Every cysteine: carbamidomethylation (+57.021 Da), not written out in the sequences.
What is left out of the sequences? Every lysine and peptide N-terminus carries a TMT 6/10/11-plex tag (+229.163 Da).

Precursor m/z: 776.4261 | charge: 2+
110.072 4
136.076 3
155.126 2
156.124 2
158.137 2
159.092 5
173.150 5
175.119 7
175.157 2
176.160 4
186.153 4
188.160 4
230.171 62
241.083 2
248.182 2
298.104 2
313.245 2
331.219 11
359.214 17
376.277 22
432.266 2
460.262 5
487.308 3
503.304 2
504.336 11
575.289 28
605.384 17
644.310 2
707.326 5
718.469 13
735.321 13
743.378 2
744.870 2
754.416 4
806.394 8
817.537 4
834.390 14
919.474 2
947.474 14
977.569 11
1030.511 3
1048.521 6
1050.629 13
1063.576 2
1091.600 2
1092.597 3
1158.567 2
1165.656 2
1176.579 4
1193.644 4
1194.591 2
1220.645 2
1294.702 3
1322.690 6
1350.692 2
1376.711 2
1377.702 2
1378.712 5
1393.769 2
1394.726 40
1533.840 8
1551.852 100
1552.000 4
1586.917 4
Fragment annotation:
* 376.277 = y1
* 504.336 = y2
* 605.384 = y3
* 718.469 = y4
* 817.537 = y5
* 977.569 = y6
* 1092.597 = y7
* 1193.644 = y8
* 359.214 = b1
* 460.262 = b2
* 575.289 = b3
* 735.321 = b4
* 834.390 = b5
* 947.474 = b6
* 1048.521 = b7
* 1176.579 = b8
* 487.308 = y2-17
* 1030.511 = b7-18
* 1158.567 = b8-18
* 331.219 = a1
* 432.266 = a2
* 707.326 = a4
* 806.394 = a5
* 919.474 = a6
* 1551.852 = p
* 230.171 = cleaved tag
Ranking:
* ETDCVLTQK: confident
PTMs: only the fixed ones
Calculated mass: 1550.8380 Da
Intensity explained: 70%
Bonds covered: 8 of 8
Protein match: Poly(A) polymerase alpha (PAPOLA, P51003)
Protein positions: 33-41
Taxon: Homo sapiens
Neutral mass: 1550.838 Da
Residues whose order the peaks leave open: none

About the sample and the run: Derived from Homo sapiens. Conditions of this sample: strain: iPSC line with NKX2-1 GFP and SFTPC tdTomato reporters; material: iPSC-derived alveolar epithelial type 2 cells; genotype: doxycycline-inducible KRAS G12D in AAVS1; extract: whole proteome; tmt mix: doxycycline vs vehicle. Digestion was done with trypsin. Instrument: Q Exactive HF-X. Fragment peaks have been charge-reduced to 1+ wherever their charge could be determined.